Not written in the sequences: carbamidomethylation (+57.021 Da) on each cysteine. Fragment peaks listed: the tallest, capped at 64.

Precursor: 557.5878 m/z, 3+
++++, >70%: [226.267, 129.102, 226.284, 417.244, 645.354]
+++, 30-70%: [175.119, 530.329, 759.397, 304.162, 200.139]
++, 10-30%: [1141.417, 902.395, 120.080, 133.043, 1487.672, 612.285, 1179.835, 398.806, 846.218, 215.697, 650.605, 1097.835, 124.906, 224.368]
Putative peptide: AKFEEM[+15.9949]CNDLLER
ID confidence: 98%
Molecular formula: C69H111N19O25S2
Calculated monoisotopic mass: 1669.7440 Da
Precursor mass error: -1.4 ppm
Backbone bonds with an ion: 7 of 12
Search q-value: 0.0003
Neutral mass: 1669.742 Da
Annotated peaks:
175.119,y1
304.162,y2
417.244,y3
530.329,y4
645.354,y5
759.397,y6
200.139,b2
1141.417,b9
902.395,y7-NH3
120.080,imm. F
133.043,imm. C(cam)

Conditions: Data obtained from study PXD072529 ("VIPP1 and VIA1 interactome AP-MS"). The study covers Synechocystis sp. PCC 6803 and Chlamydomonas reinhardtii. The enzyme used for digestion was trypsin. Peptides were fragmented with HCD.